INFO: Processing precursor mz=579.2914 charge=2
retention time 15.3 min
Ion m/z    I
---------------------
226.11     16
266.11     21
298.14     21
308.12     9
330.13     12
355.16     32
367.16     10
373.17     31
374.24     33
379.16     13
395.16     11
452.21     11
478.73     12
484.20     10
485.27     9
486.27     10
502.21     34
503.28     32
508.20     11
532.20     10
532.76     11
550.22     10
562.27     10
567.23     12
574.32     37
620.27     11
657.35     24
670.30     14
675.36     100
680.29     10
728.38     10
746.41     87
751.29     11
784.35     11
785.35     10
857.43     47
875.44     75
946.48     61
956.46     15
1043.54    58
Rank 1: NPAEATAEINK (high)
Mods: none; Elemental formula: C48H80N14O19; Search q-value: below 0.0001; From protein: Alpha-1-antiproteinase-like protein (antiprot1, A0A8C7PFG9); Observed mass: 1156.568 Da
Matched peaks:
  266.11 b3-NH3
  298.14 int(PAE)
  374.24 y3
  395.16 b4-NH3
  485.27 y4-H2O
  503.28 y4
  567.23 b6-NH3
  574.32 y5
  657.35 y6-H2O
  675.36 y6
  728.38 y7-H2O
  746.41 y7
  784.35 b8
  857.43 y8-H2O
  875.44 y8
  946.48 y9
  1043.54 y10

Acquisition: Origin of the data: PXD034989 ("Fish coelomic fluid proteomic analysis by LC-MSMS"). Cleaved with trypsin. The mass spectrometer was timsTOF Pro.